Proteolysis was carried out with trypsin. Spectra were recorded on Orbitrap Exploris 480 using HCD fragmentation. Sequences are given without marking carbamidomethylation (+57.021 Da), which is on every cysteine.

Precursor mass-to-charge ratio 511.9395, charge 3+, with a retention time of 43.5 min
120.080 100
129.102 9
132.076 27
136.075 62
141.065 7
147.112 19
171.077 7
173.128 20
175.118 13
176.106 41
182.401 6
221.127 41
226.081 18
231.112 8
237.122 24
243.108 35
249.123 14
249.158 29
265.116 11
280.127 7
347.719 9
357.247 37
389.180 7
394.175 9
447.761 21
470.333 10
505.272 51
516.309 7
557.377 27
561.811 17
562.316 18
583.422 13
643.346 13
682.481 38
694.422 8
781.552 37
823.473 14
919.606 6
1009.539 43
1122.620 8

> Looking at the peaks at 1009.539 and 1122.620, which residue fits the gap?
Delta = 113.081; match: leucine or isoleucine (L/I) (residue mass 113.084).

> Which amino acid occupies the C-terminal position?
Arginine [R].

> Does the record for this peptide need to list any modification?
Yes, this peptide carries deamidation on N5.

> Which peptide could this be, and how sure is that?
1) FTYLN[+0.9840]AEHGLVIR, probability 0.99

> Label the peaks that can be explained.
m/z 120.080: immonium F
m/z 136.075: immonium Y
m/z 175.118: y1
m/z 221.127: a2
m/z 231.112: b2-H2O
m/z 237.122: int(TY-CO)
m/z 249.123: b2
m/z 265.116: int(TY)
m/z 347.719: y6^2
m/z 394.175: b3-H2O
m/z 447.761: y8^2
m/z 505.272: y9^2
m/z 557.377: y5
m/z 561.811: y10^2
m/z 562.316: y10^2 iso1
m/z 643.346: y11^2
m/z 823.473: y7
m/z 1009.539: y9
m/z 1122.620: y10

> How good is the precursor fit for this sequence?
The calculated m/z comes out at 511.9402, for an error of -1.3 ppm.